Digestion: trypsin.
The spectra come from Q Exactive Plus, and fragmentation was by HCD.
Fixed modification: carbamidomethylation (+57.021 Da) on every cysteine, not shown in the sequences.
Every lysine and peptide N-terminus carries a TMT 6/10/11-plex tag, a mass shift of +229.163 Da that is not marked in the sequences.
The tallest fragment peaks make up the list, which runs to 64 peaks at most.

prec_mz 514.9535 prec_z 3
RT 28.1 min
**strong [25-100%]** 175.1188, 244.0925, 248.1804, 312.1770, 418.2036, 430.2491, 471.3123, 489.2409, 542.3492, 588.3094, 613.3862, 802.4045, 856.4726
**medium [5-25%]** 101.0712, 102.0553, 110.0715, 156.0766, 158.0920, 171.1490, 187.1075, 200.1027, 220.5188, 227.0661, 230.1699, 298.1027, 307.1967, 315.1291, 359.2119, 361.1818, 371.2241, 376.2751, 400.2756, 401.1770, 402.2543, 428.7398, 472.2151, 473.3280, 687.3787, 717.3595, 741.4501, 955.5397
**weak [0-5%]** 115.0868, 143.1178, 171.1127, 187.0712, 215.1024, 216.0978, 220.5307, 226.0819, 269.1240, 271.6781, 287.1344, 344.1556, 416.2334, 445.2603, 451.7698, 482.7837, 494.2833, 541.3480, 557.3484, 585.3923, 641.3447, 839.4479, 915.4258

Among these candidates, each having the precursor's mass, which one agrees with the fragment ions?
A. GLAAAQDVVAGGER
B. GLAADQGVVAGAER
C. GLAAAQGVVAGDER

Answer: A (GLAAAQDVVAGGER).

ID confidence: 99%
What each peak is: 175.1188 -> y1 +R, 361.1818 -> y3 +GE, 418.2036 -> y4 +G, 489.2409 -> y5 +A, 588.3094 -> y6 +V, 687.3787 -> y7 +V, 802.4045 -> y8 +D, 400.2756 -> b2 +GL, 471.3123 -> b3 +A, 542.3492 -> b4 +A, 613.3862 -> b5 +A, 741.4501 -> b6 +Q, 856.4726 -> b7 +D, 955.5397 -> b8 +V, 158.0920 -> y1-NH3, 287.1344 -> y2-NH3, 344.1556 -> y3-NH3, 401.1770 -> y4-NH3, 472.2151 -> y5-NH3, 839.4479 -> b7-NH3, 585.3923 -> a5, 143.1178 -> internal VA-CO, 171.1127 -> internal VA, 187.0712 -> internal GE, 187.1075 -> internal DV-CO, 200.1027 -> internal AQ, 215.1024 -> internal DV, 216.0978 -> internal QD-CO, 244.0925 -> internal QD, 315.1291 -> internal AQD, 101.0712 -> imm Q, 102.0553 -> imm E, 230.1699 -> cleaved tag